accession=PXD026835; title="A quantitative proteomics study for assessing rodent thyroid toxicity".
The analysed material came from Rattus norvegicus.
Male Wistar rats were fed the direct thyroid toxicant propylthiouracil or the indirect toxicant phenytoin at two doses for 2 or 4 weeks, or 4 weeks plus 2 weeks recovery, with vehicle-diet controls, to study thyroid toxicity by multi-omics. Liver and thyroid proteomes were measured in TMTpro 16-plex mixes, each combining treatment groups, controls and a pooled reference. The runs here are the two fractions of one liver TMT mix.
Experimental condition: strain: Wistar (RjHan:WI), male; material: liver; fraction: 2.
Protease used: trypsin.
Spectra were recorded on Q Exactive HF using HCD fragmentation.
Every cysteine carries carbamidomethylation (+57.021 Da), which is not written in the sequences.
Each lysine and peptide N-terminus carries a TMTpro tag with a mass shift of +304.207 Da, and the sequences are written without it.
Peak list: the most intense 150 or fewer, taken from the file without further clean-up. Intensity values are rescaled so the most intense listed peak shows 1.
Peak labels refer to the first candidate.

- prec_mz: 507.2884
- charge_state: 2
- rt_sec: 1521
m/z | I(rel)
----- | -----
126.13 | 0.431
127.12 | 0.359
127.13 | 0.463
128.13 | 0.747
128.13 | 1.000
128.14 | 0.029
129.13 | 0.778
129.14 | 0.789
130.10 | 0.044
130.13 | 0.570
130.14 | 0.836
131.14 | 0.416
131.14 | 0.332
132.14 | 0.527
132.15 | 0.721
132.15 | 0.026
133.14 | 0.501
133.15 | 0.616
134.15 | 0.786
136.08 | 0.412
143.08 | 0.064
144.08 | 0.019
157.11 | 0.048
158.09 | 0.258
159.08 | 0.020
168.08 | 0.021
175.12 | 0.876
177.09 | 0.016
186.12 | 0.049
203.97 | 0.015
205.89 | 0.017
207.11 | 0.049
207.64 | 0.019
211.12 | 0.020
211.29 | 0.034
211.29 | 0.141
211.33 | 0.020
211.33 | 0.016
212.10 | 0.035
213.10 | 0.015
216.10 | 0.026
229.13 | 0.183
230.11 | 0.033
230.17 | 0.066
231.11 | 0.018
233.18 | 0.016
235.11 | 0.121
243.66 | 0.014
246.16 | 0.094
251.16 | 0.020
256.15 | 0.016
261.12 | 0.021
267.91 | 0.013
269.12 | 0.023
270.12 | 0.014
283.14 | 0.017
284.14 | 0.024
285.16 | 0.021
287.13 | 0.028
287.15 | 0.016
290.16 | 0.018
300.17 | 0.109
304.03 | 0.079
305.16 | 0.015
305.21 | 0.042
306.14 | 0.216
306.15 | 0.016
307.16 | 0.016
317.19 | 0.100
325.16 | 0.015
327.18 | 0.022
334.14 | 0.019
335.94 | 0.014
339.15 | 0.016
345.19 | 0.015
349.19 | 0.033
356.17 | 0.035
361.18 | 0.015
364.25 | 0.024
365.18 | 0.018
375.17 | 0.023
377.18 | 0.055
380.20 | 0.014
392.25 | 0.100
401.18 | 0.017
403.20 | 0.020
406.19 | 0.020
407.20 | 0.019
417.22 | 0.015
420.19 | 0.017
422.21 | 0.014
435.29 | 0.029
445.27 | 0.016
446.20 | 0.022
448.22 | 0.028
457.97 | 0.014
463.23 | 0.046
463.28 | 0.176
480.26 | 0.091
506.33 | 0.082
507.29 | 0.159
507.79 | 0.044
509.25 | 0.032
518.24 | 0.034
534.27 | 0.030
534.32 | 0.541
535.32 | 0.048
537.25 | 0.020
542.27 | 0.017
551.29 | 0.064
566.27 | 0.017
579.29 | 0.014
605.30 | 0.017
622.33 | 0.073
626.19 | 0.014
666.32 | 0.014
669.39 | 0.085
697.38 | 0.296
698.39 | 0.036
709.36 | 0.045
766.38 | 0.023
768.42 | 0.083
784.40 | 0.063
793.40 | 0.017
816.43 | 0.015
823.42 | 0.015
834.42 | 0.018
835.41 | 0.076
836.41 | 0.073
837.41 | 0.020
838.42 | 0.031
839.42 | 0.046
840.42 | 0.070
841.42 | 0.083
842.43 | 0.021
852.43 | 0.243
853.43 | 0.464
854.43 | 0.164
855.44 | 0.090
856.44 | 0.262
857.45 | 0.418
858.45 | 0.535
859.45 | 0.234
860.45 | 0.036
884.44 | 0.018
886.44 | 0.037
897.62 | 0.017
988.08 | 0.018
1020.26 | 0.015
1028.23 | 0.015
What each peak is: 126.13 -> tag reporter; 127.12 -> tag reporter; 127.13 -> tag reporter; 128.13 -> tag reporter; 128.13 -> tag reporter; 128.14 -> tag reporter; 129.13 -> tag reporter; 129.14 -> tag reporter; 130.13 -> tag reporter; 130.14 -> tag reporter; 131.14 -> tag reporter; 131.14 -> tag reporter; 132.14 -> tag reporter; 132.15 -> tag reporter; 132.15 -> tag reporter; 133.14 -> tag reporter; 133.15 -> tag reporter; 134.15 -> tag reporter; 136.08 -> Imm-Y; 143.08 -> AA internal; 157.11 -> y1-18; 158.09 -> y1-17; 175.12 -> y1; 207.11 -> AY-28 internal; 229.13 -> y2-17; 235.11 -> AY internal; 246.16 -> y2; 300.17 -> y3-17; 305.21 -> intact tag; 306.14 -> AAY internal; 317.19 -> y3; 364.25 -> a1; 377.18 -> AAYA internal; 392.25 -> b1; 435.29 -> a2; 445.27 -> b2-18; 463.23 -> y4-17; 463.28 -> b2; 480.26 -> y4; 507.29 -> precursor^2+; 507.79 -> precursor^2+ isotope; 534.27 -> y5-17; 534.32 -> b3; 535.32 -> b3 isotope; 551.29 -> y5; 605.30 -> y6-17; 622.33 -> y6; 669.39 -> a4; 697.38 -> b4; 698.39 -> b4 isotope; 768.42 -> b5
What it could be:
1) SAAYAAR [very high, 99%]
Molecular formula: C38[13C]7H73N11[15N]2O13; Calculated monoisotopic mass: 1012.5626 Da; Intensity explained: 75%; Bonds covered: 6 of 6; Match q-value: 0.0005; Residues whose order the peaks leave open: none